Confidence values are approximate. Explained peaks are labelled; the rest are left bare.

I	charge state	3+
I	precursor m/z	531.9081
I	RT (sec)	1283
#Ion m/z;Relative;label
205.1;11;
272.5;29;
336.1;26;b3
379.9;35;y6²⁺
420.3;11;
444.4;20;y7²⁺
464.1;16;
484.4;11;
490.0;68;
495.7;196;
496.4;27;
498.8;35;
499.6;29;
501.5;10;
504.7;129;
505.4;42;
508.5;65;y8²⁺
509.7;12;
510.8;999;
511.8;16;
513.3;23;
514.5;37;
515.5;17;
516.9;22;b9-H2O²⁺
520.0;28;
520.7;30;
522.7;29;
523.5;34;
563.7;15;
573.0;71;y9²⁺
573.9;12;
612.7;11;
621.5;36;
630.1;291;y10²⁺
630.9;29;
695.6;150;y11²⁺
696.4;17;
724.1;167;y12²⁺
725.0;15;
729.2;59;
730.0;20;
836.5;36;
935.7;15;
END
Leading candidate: M[+15.9949]GMNEQEVDNVRR 99%
Chemical formula: C61H104N22O24S2
Precursor error: -0.7 ppm
Matched intensity: 29%
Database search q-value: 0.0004
Order not fixed by the main ion series: V8-R13

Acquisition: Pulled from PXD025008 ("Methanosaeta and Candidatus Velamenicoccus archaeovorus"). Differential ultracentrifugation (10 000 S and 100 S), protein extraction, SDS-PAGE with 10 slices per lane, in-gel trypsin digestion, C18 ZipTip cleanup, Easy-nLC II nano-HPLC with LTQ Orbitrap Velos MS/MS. Recorded for this sample: run type: fraction series; organism: Methanosaeta and Candidatus Velamenicoccus archaeovorus (enrichment culture); material: cells; medium: methanogenic medium with limonene as carbon source; extract: 10 000 S pellet (10kS cells); fraction: gel slice 04. For digestion, trypsin was used. Instrument: LTQ Orbitrap Velos; fragmentation: CID. Fragments were measured at unit resolution, so match them within 0.5 m/z.